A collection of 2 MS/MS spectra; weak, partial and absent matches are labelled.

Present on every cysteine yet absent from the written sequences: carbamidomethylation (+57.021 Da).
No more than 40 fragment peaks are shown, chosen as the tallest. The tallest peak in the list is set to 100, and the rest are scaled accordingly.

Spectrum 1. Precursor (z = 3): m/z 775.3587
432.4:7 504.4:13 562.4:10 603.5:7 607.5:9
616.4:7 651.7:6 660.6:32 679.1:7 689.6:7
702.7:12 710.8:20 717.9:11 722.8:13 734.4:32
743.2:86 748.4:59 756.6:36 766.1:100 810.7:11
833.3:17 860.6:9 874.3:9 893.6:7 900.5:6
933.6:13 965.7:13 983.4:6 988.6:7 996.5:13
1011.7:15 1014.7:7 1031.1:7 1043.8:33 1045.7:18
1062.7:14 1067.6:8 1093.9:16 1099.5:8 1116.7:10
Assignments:
- 562.4: y(5)
- 734.4: y(7)
- 833.3: y(8)
- 996.5: y(9)
- 1067.6: y(10)
- 748.4: y(14)²⁺
- 965.7: y(18)²⁺
- 1043.8: y(20)²⁺
- 1093.9: y(21)²⁺
- 1014.7: b(10)
Ranked matches:
* HTGVM[Oxidation]VGMGQKDAYVGDEAQSK: 55%
* HTGVMVGM[Oxidation]GQKDAYVGDEAQSK: 40%
The site of the modification is ambiguous.

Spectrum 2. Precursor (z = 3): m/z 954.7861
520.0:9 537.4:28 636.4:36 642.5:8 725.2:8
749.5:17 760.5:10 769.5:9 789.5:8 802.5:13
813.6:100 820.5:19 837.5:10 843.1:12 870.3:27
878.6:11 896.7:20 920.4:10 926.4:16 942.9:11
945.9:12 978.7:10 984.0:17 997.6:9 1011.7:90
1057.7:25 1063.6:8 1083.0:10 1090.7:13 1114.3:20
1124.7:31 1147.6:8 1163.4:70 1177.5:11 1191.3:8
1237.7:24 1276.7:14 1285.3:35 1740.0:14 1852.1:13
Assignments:
- 537.4: y(4)
- 636.4: y(5)
- 749.5: y(6)
- 896.7: y(7)
- 1011.7: y(8)
- 1124.7: y(9)
- 1237.7: y(10)
- 769.5: y(13)²⁺
- 843.1: y(14)²⁺
- 820.5: b(8)
- 1063.6: b(11)
- 813.6: b(16)²⁺
- 870.3: b(17)²⁺
- 1852.1: b(18)
- 926.4: b(18)²⁺
- 984.0: b(19)²⁺
- 1057.7: b(20)²⁺
- 1114.3: b(21)²⁺
- 1163.4: b(22)²⁺
- 1285.3: b(24)²⁺
- 878.6: y(7)-H2O
- 760.5: y(13)-H2O²⁺
- 802.5: b(8)-H2O
Ranked matches:
* ATNGDTFLGGEDFDNALLDFLVNEFK: 90%
Modifications: none | Chemical formula: C129H188N30O44 | Precursor mass error: -1.1 ppm | Share of listed intensity explained: 79% | Order not fixed by the main ion series: A1-L8, G9-E11, D14-A16, N23-E24, F25-K26

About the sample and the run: Sampled organism(s): Arabidopsis thaliana. Arabidopsis PSB-D cell culture expressing VAP27-1-GSrhino; tandem affinity purification with digitonin or Triton X-100, trypsin digestion, LC-MS/MS on LTQ Orbitrap Velos, label-free. The proteins underwent trypsin digestion. The spectra were recorded on LTQ Orbitrap Velos. Fragment masses are of low resolution, good to about 0.5 m/z.